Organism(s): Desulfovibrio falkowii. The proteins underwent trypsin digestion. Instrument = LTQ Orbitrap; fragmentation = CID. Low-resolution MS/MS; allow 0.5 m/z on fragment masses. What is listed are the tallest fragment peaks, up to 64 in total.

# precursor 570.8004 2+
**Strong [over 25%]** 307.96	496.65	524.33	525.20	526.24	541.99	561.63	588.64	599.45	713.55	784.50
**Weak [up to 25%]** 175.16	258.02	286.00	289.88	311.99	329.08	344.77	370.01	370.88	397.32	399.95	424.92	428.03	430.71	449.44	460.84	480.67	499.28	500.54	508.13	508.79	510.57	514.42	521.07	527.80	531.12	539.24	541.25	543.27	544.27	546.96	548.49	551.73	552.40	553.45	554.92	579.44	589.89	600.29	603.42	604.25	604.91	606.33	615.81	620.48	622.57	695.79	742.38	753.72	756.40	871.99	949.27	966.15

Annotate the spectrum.
y1 = 175.16 | y8++ = 449.44 | b6-H2O = 524.33 | parent-H2O++ = 561.63 | y5 = 599.45 | y5 isotope = 600.29 | y6 = 713.55 | y7 = 784.50

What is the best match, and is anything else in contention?
AGDLANPDLVR
P(correct): 95%